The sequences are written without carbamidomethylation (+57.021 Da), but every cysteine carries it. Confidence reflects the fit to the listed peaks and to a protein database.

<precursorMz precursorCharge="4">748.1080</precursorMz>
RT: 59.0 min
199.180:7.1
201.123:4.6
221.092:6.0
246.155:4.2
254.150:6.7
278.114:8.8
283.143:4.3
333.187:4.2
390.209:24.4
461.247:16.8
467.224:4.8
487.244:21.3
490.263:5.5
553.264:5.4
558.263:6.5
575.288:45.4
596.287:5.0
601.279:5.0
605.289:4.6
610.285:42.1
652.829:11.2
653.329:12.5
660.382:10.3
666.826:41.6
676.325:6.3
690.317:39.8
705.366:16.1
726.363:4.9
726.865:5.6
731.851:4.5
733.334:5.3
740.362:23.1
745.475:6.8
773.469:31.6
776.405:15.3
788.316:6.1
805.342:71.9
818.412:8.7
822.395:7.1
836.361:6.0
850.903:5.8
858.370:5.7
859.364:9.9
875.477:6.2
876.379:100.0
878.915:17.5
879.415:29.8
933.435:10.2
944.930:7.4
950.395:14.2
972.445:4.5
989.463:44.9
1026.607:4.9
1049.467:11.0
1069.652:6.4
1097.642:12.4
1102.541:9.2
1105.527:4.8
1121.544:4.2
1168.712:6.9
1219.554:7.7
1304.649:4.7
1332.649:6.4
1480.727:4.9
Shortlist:
  GLCRPPHDTANLFYGGMLLADDNAGSAR, 99%
PTMs: only the fixed ones
Molecular formula: C127H197N39O41S2
Theoretical neutral mass: 2988.3971 Da
Matched intensity: 70%
Protein: Flagellum targeting protein kharon1 (LMXM_36_5850, E9AU20)
Precursor neutral mass: 2988.403 Da
Order not shown by the fragments: G1-R4, P5-H7, T9-A10, Y14-G16, A27-R28
Fragment matches:
mz,ion
246.155,y2
333.187,y3
390.209,y4
461.247,y5
575.288,y6
690.317,y7
805.342,y8
876.379,y9
989.463,y10
1102.541,y11
487.244,b4
818.412,b7
933.435,b8
467.224,b8²⁺
1105.527,b10
553.264,b10²⁺
1219.554,b11
610.285,b11²⁺
1332.649,b12
666.826,b12²⁺
740.362,b13²⁺
878.915,b16²⁺
558.263,y6-NH3
788.316,y8-NH3
858.370,y9-H2O
972.445,y10-NH3
601.279,b11-H2O²⁺
731.851,b13-NH3²⁺
1304.649,a12
221.092,YG internal
278.114,YGG internal
879.415,b16²⁺ 13C

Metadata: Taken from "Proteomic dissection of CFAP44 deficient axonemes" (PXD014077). This one is from Leishmania mexicana MHOM/GT/2001/U1103. Conditions of this sample: strain: MHOM/GT/2001/U1103 Cas9 T7; material: flagellar skeletons (axonemes) of promastigotes; genotype: parental (Cas9 T7); extract: detergent- and salt-insoluble flagellar skeleton fraction. Digestion protease: trypsin. Setup: Q Exactive, HCD.